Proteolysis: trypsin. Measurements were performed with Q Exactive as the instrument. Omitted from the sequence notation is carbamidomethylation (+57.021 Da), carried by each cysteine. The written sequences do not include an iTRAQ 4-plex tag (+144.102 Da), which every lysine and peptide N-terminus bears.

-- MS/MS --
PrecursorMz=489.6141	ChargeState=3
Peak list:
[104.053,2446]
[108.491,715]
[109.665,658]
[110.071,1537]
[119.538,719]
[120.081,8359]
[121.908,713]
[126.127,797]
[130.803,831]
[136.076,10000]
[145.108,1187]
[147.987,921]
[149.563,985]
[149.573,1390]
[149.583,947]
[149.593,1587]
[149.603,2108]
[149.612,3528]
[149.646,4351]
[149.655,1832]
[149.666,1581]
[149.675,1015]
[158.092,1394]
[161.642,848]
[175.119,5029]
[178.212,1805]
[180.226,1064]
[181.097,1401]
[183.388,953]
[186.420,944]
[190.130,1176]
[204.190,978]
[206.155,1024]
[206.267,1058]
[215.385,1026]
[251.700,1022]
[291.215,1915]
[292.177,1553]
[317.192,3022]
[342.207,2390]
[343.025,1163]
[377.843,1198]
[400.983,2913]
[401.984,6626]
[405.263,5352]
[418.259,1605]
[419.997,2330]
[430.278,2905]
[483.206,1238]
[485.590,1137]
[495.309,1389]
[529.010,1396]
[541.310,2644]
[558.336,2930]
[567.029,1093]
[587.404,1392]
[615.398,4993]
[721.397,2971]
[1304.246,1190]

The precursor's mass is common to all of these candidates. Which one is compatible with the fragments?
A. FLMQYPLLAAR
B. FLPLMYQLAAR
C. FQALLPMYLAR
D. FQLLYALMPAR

Choice B, FLPLMYQLAAR. The number of matched b and y ions is 5 for A, 8 for B, 2 for C and 2 for D.

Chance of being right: 99%
Peaks accounted for: 104.053: M immonium, 120.081: F immonium, 136.076: Y immonium, 145.108: whole tag, 158.092: y1-NH3, 175.119: y1, 292.177: b1, 317.192: y3, 405.263: b2, 430.278: y4, 541.310: y5-NH3, 558.336: y5, 587.404: a4, 615.398: b4, 721.397: y6